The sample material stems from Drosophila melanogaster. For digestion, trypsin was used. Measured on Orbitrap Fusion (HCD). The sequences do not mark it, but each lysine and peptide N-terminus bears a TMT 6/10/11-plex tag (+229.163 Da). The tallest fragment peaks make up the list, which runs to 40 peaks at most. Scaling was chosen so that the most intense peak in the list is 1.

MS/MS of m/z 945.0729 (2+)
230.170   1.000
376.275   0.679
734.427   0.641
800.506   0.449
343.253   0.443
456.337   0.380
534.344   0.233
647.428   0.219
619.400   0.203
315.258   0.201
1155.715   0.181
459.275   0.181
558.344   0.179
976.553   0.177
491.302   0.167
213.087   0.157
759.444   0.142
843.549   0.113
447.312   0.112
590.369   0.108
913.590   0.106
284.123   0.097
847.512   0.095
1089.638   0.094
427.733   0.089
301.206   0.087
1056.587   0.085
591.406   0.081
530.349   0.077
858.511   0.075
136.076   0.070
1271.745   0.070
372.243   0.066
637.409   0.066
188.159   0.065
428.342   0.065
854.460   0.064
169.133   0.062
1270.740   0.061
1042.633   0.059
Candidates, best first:
  LLYDLELPLVDK, probability 99%
Modifications: only the fixed ones | Calculated monoisotopic mass: 1888.1327 Da | Share of listed intensity explained: 71% | Measured neutral mass: 1888.131 Da | Order not shown by the fragments: P8-L9
Peak labels: y1 (376.28); y2 (491.30); y3 (590.37); y5 (800.51); y6 (913.59); y7 (1042.63); y8 (1155.72); y9 (1270.74); b1 (343.25); b2 (456.34); b3 (619.40); b4 (734.43); b5 (847.51); b6 (976.55); b7 (1089.64); a1 (315.26); a2 (428.34); a3 (591.41); imm(Y) (136.08); whole tag (230.17); y9 13C (1271.75)